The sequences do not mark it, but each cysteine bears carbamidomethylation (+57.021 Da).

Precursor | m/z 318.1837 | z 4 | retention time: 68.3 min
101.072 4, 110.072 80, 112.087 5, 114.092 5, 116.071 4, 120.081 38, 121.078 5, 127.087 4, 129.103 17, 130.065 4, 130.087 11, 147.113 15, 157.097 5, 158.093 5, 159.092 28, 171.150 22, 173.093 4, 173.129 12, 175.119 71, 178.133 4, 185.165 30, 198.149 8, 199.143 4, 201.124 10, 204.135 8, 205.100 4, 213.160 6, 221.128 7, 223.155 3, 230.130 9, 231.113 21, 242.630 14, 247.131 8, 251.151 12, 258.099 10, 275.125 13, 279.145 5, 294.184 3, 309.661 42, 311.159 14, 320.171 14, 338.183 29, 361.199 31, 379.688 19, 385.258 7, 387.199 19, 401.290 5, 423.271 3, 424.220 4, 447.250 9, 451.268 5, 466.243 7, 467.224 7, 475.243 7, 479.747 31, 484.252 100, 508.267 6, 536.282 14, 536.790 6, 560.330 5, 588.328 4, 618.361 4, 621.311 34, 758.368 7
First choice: VVLSLHHPPDR (prob. 99%)
Mass error: +5.3 ppm
Backbone bonds with an ion: 7 of 10
Species: Homo sapiens
Neutral mass: 1268.706 Da
Peaks accounted for: H immonium at 110.07, R-NH3 immonium at 112.09, y1-NH3 at 158.09, a2 at 171.15, int(LS-CO) at 173.13, y1 at 175.12, int(VL-CO) at 185.17, b2 at 199.14, int(LS) at 201.12, int(VL) at 213.16, int(LH-CO) at 223.16, y4++ at 242.63, int(HH-CO) at 247.13, int(LH) at 251.15, int(HH) at 275.13, y5++ at 311.16, int(SLH-H2O) at 320.17, int(SLH) at 338.18, y6++ at 379.69, y3 at 387.20, int(LSLH) at 451.27, y4-H2O at 466.24, y4-NH3 at 467.22, int(SLHH) at 475.24, y8++ at 479.75, y4 at 484.25, y5 at 621.31, y6 at 758.37

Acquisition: Sample: Homo sapiens. Cleaved with trypsin. The technique used to fragment the peptides was HCD.